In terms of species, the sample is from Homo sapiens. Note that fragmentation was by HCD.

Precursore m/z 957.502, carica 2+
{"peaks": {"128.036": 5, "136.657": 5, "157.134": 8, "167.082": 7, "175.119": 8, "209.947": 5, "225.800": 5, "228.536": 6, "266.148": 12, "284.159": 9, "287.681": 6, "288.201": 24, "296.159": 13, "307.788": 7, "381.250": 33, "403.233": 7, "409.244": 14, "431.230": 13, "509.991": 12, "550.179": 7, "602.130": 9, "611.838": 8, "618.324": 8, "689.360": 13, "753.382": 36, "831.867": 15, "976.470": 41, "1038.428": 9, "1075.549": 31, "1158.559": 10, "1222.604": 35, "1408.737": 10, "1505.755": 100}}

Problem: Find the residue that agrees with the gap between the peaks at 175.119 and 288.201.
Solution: Subtraction gives 113.082, which matches the residue mass of leucine or isoleucine (L/I) (113.084).

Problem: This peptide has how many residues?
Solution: It has 18 residues.

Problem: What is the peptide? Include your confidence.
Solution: (-17.03)-QIAIPSVFVSEAASQDLR
Certainty: 99%
Close rivals: none in contention

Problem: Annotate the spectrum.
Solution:
175.119: y1
266.148: internal PSV-H2O
284.159: internal PSV
288.201: y2
296.159: b3
381.250: a4
403.233: y3
409.244: b4
431.230: internal PSVF
618.324: y5
689.360: y6
753.382: y14++
976.470: y9
1075.549: y10
1222.604: y11
1505.755: y14